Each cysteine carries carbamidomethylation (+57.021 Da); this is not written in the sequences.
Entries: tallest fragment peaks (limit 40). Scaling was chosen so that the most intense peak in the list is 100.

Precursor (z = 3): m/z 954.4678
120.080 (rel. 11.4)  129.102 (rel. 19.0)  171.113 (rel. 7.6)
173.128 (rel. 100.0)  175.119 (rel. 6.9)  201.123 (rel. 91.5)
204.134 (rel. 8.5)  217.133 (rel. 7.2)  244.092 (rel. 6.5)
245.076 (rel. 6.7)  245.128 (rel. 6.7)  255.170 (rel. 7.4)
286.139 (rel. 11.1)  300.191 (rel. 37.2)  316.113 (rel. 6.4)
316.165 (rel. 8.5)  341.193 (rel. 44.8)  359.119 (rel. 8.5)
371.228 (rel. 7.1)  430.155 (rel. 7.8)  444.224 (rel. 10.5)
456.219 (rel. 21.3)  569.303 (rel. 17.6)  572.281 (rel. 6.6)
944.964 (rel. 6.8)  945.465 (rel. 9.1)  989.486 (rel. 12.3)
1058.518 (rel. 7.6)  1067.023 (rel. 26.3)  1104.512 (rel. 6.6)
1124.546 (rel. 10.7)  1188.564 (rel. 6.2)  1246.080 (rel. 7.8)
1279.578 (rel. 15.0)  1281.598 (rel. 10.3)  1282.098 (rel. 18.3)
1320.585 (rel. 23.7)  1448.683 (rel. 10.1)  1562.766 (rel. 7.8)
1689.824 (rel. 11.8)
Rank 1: SLVADENPFAQGALKSEDCFILDHGK
How sure: 99%
Runners-up: -
Calculated mass: 2860.3702 Da; Cleavages seen: 15 of 25; Species: Homo sapiens; Precursor neutral mass: 2860.382 Da
Annotation:
120.080 (rel. 11.4)(Imm-F)  129.102 (rel. 19.0)(y1-18)  171.113 (rel. 7.6)(int. VA)
173.128 (rel. 100.0)(a2)  175.119 (rel. 6.9)(n/a)  201.123 (rel. 91.5)(b2)
204.134 (rel. 8.5)(y2)  217.133 (rel. 7.2)(int. PF-28)  244.092 (rel. 6.5)(int. EN)
245.076 (rel. 6.7)(int. DE)  245.128 (rel. 6.7)(int. PF)  255.170 (rel. 7.4)(n/a)
286.139 (rel. 11.1)(int. VAD)  300.191 (rel. 37.2)(b3)  316.113 (rel. 6.4)(int. ADE)
316.165 (rel. 8.5)(int. PFA)  341.193 (rel. 44.8)(y3)  359.119 (rel. 8.5)(int. DEN)
371.228 (rel. 7.1)(b4)  430.155 (rel. 7.8)(int. ADEN)  444.224 (rel. 10.5)(int. PFAQ)
456.219 (rel. 21.3)(y4)  569.303 (rel. 17.6)(y5)  572.281 (rel. 6.6)(int. PFAQGA)
944.964 (rel. 6.8)(y17^2)  945.465 (rel. 9.1)(y17^2 iso1)  989.486 (rel. 12.3)(y8)
1058.518 (rel. 7.6)(y19-17^2)  1067.023 (rel. 26.3)(y19^2)  1104.512 (rel. 6.6)(y9)
1124.546 (rel. 10.7)(n/a)  1188.564 (rel. 6.2)(y21^2)  1246.080 (rel. 7.8)(y22^2)
1279.578 (rel. 15.0)(n/a)  1281.598 (rel. 10.3)(y23^2)  1282.098 (rel. 18.3)(y23^2 iso1)
1320.585 (rel. 23.7)(y11)  1448.683 (rel. 10.1)(y12)  1562.766 (rel. 7.8)(n/a)
1689.824 (rel. 11.8)(y15)

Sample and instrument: The sample is from Homo sapiens. The sample: clinical group: histologically normal; time: fetal; material: liver; extract: basic reversed-phase peptide fractionation; method: basic reversed-phase fractionation, LTQ Orbitrap Elite; fraction: 15. The fragments were produced by HCD.